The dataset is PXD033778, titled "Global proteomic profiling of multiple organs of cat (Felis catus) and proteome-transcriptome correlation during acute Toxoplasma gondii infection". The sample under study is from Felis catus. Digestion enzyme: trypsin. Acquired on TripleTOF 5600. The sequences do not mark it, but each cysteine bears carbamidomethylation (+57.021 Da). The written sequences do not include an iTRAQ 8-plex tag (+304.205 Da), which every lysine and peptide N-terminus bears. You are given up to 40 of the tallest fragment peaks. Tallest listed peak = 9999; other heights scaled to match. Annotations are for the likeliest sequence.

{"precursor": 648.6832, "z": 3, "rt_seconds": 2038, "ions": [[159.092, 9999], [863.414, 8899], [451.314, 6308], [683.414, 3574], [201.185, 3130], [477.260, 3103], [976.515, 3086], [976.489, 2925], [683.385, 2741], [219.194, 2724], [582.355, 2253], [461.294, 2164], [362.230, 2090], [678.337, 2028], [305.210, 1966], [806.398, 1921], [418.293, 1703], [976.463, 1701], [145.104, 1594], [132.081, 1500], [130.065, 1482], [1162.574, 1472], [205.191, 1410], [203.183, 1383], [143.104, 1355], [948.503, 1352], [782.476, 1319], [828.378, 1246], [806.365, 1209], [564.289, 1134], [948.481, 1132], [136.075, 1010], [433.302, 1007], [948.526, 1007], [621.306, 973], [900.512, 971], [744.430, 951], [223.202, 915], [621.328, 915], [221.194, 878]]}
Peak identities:
y1: 451.314
y2: 582.355
y3: 683.414
y4: 782.476
b1: 362.230
b2: 477.260
b3: 564.289
b4: 621.306
b5: 678.337
b6: 806.398
b7: 863.414
b8: 976.489
b9: 1162.574
a8: 948.503
immonium W: 159.092
cleaved tag: 305.210
Candidate sequences:
1) GDSGGQGLWVTMK | 0.99
Mods: only the fixed ones
Precursor error: -6.1 ppm
From protein: Dedicator of cytokinesis 2 (DOCK2, A0ABI7Z8K3)
Protein's organism: Felis catus